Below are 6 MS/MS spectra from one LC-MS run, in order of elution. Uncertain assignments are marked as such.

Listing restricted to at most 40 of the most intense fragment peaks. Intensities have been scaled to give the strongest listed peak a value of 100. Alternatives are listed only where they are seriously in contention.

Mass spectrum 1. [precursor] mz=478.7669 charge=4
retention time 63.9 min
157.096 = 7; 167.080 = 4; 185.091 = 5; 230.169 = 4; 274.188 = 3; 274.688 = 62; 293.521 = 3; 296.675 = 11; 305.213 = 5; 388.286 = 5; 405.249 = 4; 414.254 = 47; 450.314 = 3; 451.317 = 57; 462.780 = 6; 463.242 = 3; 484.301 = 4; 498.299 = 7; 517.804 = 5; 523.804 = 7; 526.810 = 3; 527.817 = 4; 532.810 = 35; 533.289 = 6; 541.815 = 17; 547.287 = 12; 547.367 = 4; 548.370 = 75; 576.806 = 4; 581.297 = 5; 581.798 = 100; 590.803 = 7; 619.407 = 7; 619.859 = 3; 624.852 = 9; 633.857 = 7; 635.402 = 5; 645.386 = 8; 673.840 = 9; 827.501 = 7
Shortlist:
1. [+304.2071]-RLPSS[+79.9663]PASPSPK[+304.2071] (80%)
2. [+304.2071]-RLPS[+79.9663]SPASPSPK[+304.2071] (15%)
The doubt is over which residue is modified.
Peak identities, assuming the first: internal-PS-CO 157.10, internal-PS-H2O 167.08, internal-PS 185.09, y2++ 274.69, whole tag 305.21, b5-H3PO4++ 414.25, y1 451.32, b6-H3PO4++ 462.78, b5++ 463.24, b7-H3PO4++ 498.30, b8-H3PO4++ 541.82, b7++ 547.29, y2 548.37, b8-H2O++ 581.80, b8++ 590.80, b10-H3PO4++ 633.86, y3 635.40, b10-H2O++ 673.84, b5-H3PO4 827.50

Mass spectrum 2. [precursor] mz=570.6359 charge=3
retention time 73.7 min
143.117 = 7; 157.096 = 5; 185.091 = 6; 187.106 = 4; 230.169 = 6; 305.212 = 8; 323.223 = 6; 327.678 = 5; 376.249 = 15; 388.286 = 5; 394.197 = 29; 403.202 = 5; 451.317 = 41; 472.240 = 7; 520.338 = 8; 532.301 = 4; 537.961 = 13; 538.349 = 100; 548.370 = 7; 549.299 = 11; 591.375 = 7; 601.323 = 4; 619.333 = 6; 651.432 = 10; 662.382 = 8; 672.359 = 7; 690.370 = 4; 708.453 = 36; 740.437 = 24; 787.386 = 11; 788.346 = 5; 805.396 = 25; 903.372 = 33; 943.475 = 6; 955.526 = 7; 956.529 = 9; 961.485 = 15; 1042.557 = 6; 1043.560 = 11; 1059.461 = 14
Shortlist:
1. [+304.2071]-ASS[+79.9663]SADVGISK[+304.2071] (45%)
2. [+304.2071]-AS[+79.9663]SSADVGISK[+304.2071] (35%)
3. [+304.2071]-ASSS[+79.9663]ADVGISK[+304.2071] (20%)
The doubt is over which residue is modified.
Peak identities, assuming the first: internal-VG 157.10, whole tag 305.21, b1 376.25, y1 451.32, y2-H2O 520.34, b3-H3PO4 532.30, y2 538.35, b4-H3PO4 619.33, y3 651.43, b5-H3PO4 690.37, y4 708.45, b5 788.35, b6-H3PO4 805.40, b6 903.37, b8-H3PO4 961.49, b8 1059.46

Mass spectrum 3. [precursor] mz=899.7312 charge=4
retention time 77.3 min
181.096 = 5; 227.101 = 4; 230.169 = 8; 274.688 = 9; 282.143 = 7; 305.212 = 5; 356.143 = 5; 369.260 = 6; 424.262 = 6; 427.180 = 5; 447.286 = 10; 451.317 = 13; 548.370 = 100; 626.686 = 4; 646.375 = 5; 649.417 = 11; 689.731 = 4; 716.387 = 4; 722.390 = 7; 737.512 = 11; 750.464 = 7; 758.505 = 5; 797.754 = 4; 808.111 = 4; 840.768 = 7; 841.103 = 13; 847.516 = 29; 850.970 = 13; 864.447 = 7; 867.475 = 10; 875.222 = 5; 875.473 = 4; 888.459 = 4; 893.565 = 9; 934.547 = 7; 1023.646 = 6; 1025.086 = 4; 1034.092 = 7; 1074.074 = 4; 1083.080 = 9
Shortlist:
1. [+304.2071]-K[+304.2071]SS[+79.9663]PK[+304.2071]EEVASEPEEAASPTTPK[+304.2071] (85%)
2. [+304.2071]-K[+304.2071]S[+79.9663]SPK[+304.2071]EEVASEPEEAASPTTPK[+304.2071] (10%)
The doubt is over which residue is modified.
PTMs: a TMTpro tag on the N-terminus, a TMTpro tag on K1, phosphorylation on S3, a TMTpro tag on K5 and a TMTpro tag on K22 | Theoretical neutral mass: 3594.9176 Da
Peak identities, assuming the first: internal-EP 227.10, y2++ 274.69, whole tag 305.21, internal-EPE 356.14, b1++ 369.26, y5++ 424.26, internal-PEEA 427.18, b3-H3PO4++ 447.29, y1 451.32, y2 548.37, b8+++ 626.69, y3 649.42, y11++ 716.39, b11+++ 722.39, b1 737.51, y4 750.46, b13+++ 797.75, b14+++ 840.77, b14+++ M+1 841.10, y5 847.52, b15+++ 864.45, b3-H3PO4 893.57, y6 934.55, b11-H3PO4++ 1034.09, b11-H2O++ 1074.07, b11++ 1083.08

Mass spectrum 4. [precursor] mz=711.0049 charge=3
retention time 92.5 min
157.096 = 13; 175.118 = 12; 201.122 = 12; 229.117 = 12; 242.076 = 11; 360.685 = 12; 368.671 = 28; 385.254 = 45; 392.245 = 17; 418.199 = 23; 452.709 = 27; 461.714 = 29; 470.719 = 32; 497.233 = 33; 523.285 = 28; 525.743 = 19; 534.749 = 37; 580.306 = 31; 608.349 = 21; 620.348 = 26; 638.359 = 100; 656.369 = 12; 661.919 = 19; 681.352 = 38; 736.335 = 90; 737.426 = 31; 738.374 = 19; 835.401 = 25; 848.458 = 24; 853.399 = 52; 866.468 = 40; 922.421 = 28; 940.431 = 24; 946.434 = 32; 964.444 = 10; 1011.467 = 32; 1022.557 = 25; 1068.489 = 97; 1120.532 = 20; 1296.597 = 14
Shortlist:
1. [+304.2071]-SMGTGDSAGVEVPSS[+79.9663]PLR (90%)
2. [+304.2071]-SMGTGDSAGVEVPS[+79.9663]SPLR (10%)
The doubt is over which residue is modified.
PTMs: a TMTpro tag on the N-terminus and phosphorylation on S15 | Theoretical neutral mass: 2129.9989 Da | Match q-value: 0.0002
Peak identities, assuming the first: internal-GV 157.10, y1 175.12, internal-VE-CO 201.12, internal-VE 229.12, y6++ 368.67, y3 385.25, b1 392.25, b2 523.29, b3 580.31, y6-H3PO4 638.36, b4 681.35, y6 736.34, y7-H3PO4 737.43, b5 738.37, y7 835.40, b6 853.40, y8-H3PO4 866.47, b7-H2O 922.42, b7 940.43, y8-H2O 946.43, y8 964.44, b8 1011.47, y10-H3PO4 1022.56, b9 1068.49, y10 1120.53, b11 1296.60

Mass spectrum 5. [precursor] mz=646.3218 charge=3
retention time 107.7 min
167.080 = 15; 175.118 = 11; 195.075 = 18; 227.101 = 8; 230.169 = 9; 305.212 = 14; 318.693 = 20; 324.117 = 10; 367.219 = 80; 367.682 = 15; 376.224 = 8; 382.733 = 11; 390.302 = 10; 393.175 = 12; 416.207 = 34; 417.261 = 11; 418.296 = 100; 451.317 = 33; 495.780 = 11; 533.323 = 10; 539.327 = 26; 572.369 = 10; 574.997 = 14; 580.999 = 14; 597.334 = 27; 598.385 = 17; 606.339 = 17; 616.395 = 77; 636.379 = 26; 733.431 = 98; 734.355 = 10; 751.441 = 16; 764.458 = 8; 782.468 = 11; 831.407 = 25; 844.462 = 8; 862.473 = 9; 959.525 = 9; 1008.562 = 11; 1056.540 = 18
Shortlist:
1. [+304.2071]-LPTPS[+79.9663]PEPPPS[+79.9663]VVR (98%)
PTMs: a TMTpro tag on the N-terminus, phosphorylation on S5 and phosphorylation on S11 | Theoretical neutral mass: 1935.9433 Da | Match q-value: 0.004
Peak identities: y1 175.12, internal-PE 227.10, whole tag 305.21, y6-H3PO4++ 318.69, y7-H3PO4++ 367.22, y6++ 367.68, a1 390.30, y7++ 416.21, b1 418.30, y5-H3PO4 539.33, b3-H2O 598.39, b3 616.40, y6-H3PO4 636.38, y7-H3PO4 733.43, y6 734.36, b5-H3PO4 782.47, y7 831.41, y8-H3PO4 862.47, y9-H3PO4 959.53, b7-H3PO4 1008.56

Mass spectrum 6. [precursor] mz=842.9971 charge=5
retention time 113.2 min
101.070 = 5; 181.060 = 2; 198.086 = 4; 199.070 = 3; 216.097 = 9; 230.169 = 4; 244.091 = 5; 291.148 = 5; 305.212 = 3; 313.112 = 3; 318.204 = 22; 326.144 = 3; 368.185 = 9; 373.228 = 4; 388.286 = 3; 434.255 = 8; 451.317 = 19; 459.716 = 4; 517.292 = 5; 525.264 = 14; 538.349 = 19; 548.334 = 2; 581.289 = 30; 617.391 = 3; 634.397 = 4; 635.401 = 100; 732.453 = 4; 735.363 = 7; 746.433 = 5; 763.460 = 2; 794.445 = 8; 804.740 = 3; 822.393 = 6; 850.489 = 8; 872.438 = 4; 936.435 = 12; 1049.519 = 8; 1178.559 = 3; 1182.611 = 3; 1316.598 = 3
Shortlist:
1. [+304.2071]-EM[+15.9949]PGSNIES[+79.9663]S[+79.9663]PEVEERPAVLSALDQSQSQPSK[+304.2071] (30%)
2. [+304.2071]-EM[+15.9949]PGSNIESS[+79.9663]PEVEERPAVLSALDQS[+79.9663]QSQPSK[+304.2071] (20%)
3. [+304.2071]-EM[+15.9949]PGSNIESS[+79.9663]PEVEERPAVLS[+79.9663]ALDQSQSQPSK[+304.2071] (20%)
4. [+304.2071]-EM[+15.9949]PGSNIES[+79.9663]SPEVEERPAVLSALDQS[+79.9663]QSQPSK[+304.2071] (5%)
The doubt is over which residue is modified.
Peak identities, assuming the first: imm(Q) 101.07, internal-QS-H2O 198.09, internal-QS 216.10, internal-DQ 244.09, whole tag 305.21, y3++ 318.20, y4-H2O++ 373.23, b1 434.26, y1 451.32, b2-CH4SO 517.29, y2 538.35, b2 581.29, y3-H2O 617.39, y3 635.40, b4 735.36, y4-NH3 746.43, y4 763.46, b5 822.39, y5 850.49, b6-CH4SO 872.44, b6 936.44, b7 1049.52, b8 1178.56

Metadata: The protease here was trypsin. Acquired with HCD fragmentation.